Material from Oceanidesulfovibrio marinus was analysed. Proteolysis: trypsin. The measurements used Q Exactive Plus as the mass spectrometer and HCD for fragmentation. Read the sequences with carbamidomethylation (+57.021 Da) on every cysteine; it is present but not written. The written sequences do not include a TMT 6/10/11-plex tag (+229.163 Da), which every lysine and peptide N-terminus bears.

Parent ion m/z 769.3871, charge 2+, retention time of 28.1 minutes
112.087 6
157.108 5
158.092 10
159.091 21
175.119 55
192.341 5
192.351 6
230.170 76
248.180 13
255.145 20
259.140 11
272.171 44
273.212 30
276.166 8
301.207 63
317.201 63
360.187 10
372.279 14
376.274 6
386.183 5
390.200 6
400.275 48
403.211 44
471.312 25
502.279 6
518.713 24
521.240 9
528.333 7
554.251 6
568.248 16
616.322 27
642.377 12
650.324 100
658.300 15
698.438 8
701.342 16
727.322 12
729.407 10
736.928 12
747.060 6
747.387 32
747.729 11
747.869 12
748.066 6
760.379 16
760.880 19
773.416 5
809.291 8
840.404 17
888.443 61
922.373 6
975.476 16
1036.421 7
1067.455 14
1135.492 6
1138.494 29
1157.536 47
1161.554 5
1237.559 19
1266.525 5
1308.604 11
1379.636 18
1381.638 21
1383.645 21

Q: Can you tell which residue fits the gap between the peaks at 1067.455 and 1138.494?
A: The spacing of 71.039 matches alanine (A), whose residue mass is 71.037.

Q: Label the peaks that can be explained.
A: 175.119 (y1 +R) | 276.166 (y2 +T) | 650.324 (y5 +SWT) | 1067.455 (y9) | 1138.494 (y10 +A) | 1237.559 (y11 +V) | 301.207 (b1 +A) | 400.275 (b2 +V) | 471.312 (b3 +A) | 528.333 (b4 +G) | 642.377 (b5 +N) | 773.416 (b6 +M) | 888.443 (b7 +D) | 975.476 (b8 +S) | 1161.554 (b9 +W) | 157.108 (y1-H2O) | 158.092 (y1-NH3) | 259.140 (y2-NH3) | 360.187 (y3-NH3) | 273.212 (a1) | 372.279 (a2) | 760.379 (p-H2O 2+) | 112.087 (imm R-NH3) | 159.091 (imm W) | 230.170 (intact tag) | 760.880 (p-H2O 2+ iso1)

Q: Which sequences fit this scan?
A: AVAGNMDSWTTR
P(correct): 0.99

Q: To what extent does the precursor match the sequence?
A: The error is +2.5 ppm relative to the theoretical m/z of 769.3852.